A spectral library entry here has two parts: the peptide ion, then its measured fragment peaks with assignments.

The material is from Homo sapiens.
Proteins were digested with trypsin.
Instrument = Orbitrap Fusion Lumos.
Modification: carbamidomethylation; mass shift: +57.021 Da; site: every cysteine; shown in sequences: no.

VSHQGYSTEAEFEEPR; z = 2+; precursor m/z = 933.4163
(155.092 98)
(175.118 76) <y1>
(225.097 146) <internal SH>
(249.098 55)
(255.144 102) <y2-NH3>
(262.165 66)
(266.124 280) <internal HQ>
(272.171 663) <y2>
(288.145 124)
(306.155 327) <b3-H2O>
(324.166 341) <b3>
(341.192 213)
(353.156 97) <internal SHQ>
(401.214 82) <y3>
(452.223 229) <b4>
(509.246 74) <b5>
(530.255 55) <y4>
(586.315 75)
(587.318 76)
(672.306 102) <b6>
(677.321 174) <y5>
(806.358 67) <y6>
(822.843 68)
(840.361 231) <y14^2>
(877.400 198) <y7>
(883.882 82) <y15^2>
(915.426 79)
(916.407 76)
(924.404 67) <prec-H2O^2>
(924.909 110) <prec-NH3^2>
(1006.446 134) <y8>
(1107.487 202) <y9>
(1189.503 57) <b11>
(1194.514 482) <y10>
(1357.576 245) <y11>
(1414.597 999) <y12>
(1524.629 72) <y13-H2O>
(1525.634 230) <y13-NH3>
(1542.651 372) <y13>
(1595.645 58)
P(correct): 0.99